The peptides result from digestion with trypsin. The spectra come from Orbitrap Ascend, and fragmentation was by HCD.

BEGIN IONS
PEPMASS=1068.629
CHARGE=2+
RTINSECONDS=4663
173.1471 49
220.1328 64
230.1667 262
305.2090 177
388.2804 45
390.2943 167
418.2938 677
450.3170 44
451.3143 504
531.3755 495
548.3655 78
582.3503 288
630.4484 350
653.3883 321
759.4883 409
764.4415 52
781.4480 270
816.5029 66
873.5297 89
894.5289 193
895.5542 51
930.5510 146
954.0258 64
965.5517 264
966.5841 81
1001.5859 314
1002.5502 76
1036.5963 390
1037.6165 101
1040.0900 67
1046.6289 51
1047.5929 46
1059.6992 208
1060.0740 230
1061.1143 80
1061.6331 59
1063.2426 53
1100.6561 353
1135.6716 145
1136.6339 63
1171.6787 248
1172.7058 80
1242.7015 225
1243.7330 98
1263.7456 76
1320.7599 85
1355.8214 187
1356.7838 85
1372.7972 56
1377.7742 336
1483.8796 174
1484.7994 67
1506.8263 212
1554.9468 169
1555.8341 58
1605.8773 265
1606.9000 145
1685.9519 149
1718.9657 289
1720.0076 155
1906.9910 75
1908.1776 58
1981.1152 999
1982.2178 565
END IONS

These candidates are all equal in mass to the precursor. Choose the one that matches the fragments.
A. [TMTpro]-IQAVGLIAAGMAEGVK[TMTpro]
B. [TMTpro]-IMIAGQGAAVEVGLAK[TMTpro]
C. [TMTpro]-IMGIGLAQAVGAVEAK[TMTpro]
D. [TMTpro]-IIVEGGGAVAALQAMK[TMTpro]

Result: D, [TMTpro]-IIVEGGGAVAALQAMK[TMTpro]. b and y ions with a match: 4 for A, 4 for B, 4 for C and 27 for D.

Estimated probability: 0.99
Ion assignments: 418.2938 (b1); 451.3143 (y1); 531.3755 (b2); 759.4883 (b4); 1036.5963 (y7); 1100.6561 (b9); 630.4484 (b3); 1377.7742 (y12); 653.3883 (y3); 1001.5859 (b8); 1718.9657 (y15); 582.3503 (y2); 781.4480 (y4); 1605.8773 (y14); 965.5517 (y6); 1171.6787 (b10); 1506.8263 (y13); 894.5289 (y5); 1355.8214 (b12); 1483.8796 (b13); 1554.9468 (b14); 390.2943 (a1); 1685.9519 (b15); 930.5510 (b7); 1135.6716 (y8); 873.5297 (b6); 1320.7599 (y11); 1263.7456 (y10); 816.5029 (b5); 764.4415 (y4-NH3)